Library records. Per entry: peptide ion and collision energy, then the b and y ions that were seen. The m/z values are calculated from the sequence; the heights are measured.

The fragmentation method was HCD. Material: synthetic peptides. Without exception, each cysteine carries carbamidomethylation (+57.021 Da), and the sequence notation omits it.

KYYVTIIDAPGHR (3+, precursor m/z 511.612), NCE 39
156.593  0.010 [y2++]
175.119  0.350 [y1]
233.630  0.440 [y4++]
269.148  0.060 [y5++]
292.166  0.040 [b2]
312.178  0.090 [y2]
369.199  0.310 [y3]
383.204  0.010 [y7++]
455.229  0.100 [b3]
466.252  1.000 [y4]
537.289  0.720 [y5]
554.297  0.120 [b4]
611.329  0.010 [b11++]
652.316  0.570 [y6]
655.345  0.180 [b5]
765.400  0.160 [y7]
768.429  0.170 [b6]
878.484  0.020 [y8]
979.532  0.030 [y9]
996.540  0.020 [b8]

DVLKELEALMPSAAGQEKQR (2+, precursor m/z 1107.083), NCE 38
175.119  0.170 [y1]
215.103  0.320 [b2]
303.178  0.040 [y2]
328.187  0.120 [b3]
431.272  0.150 [y3]
456.282  0.040 [b4]
560.315  0.030 [y4]
585.324  0.300 [b5]
688.374  0.020 [y5]
698.408  0.080 [b6]
745.395  0.080 [y6]
816.432  0.110 [y7]
827.451  0.040 [b7]
879.446  0.040 [y16++]
887.469  0.050 [y8]
898.488  0.050 [b8]
974.501  0.080 [y9]
1071.554  1.000 [y10]
1202.595  0.410 [y11]
1315.679  0.190 [y12]
1386.716  0.180 [y13]
1515.758  0.070 [y14]
1628.842  0.020 [y15]

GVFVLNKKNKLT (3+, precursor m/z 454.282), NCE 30
120.066  0.130 [y1]
157.097  0.210 [b2]
233.150  0.050 [y2]
304.166  0.080 [b3]
361.245  0.020 [y3]
366.242  0.010 [y6++]
423.264  0.090 [y7++]
475.287  0.030 [y4]
479.806  0.480 [y8++]
529.340  0.440 [y9++]
602.874  1.000 [y10++]
603.382  0.800 [y5]
731.477  0.040 [y6]
845.520  0.080 [y7]
958.604  0.100 [y8]